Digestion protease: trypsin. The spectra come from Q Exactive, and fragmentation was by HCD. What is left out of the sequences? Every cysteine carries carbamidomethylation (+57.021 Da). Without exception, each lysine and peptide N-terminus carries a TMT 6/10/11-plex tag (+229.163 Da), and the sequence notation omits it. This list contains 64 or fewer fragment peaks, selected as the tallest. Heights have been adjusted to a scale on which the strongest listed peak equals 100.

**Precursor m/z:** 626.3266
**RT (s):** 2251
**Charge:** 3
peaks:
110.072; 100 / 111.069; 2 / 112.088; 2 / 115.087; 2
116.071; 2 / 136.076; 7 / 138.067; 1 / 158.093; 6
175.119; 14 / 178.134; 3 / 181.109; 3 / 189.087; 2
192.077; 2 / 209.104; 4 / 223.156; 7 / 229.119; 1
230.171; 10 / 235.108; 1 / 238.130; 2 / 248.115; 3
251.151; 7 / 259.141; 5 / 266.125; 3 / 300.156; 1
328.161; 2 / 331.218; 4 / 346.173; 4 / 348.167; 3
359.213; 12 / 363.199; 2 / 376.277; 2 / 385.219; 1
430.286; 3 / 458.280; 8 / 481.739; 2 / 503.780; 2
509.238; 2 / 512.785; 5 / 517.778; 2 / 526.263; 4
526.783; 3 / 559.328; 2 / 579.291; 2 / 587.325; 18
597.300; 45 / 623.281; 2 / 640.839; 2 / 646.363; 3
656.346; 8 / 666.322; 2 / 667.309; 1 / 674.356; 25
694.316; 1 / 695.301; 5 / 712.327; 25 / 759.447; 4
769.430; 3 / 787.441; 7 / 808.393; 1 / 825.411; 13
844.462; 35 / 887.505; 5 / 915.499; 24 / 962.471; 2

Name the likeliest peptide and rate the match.
#1 EVESIGAHLN[Deamidated]AYSTR | 0.99

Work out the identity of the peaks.
110.072 [imm H]; 112.088 [imm R-NH3]; 136.076 [imm Y]; 158.093 [y1-NH3]; 175.119 [y1]; 181.109 [internal AH-CO]; 189.087 [internal ST]; 209.104 [internal AH]; 223.156 [internal HL-CO]; 229.119 [internal VE]; 230.171 [whole tag]; 235.108 [internal AY]; 251.151 [internal HL]; 259.141 [y2-NH3]; 266.125 [internal GAH]; 300.156 [internal LN[Deamidated]A]; 331.218 [a1]; 346.173 [y3-NH3]; 359.213 [b1]; 363.199 [y3]; 430.286 [a2]; 458.280 [b2]; 481.739 [y8++]; 509.238 [y4-NH3]; 517.778 [b8-H2O++]; 526.263 [y4]; 526.783 [b8++]; 559.328 [a3]; 579.291 [y5-H2O]; 587.325 [b3]; 597.300 [y5]; 640.839 [b10++]; 646.363 [a4]; 656.346 [b4-H2O]; 674.356 [b4]; 694.316 [y6-H2O]; 695.301 [y6-NH3]; 712.327 [y6]; 759.447 [a5]; 769.430 [b5-H2O]; 787.441 [b5]; 825.411 [y7]; 844.462 [b6]; 887.505 [a7]; 915.499 [b7]; 962.471 [y8]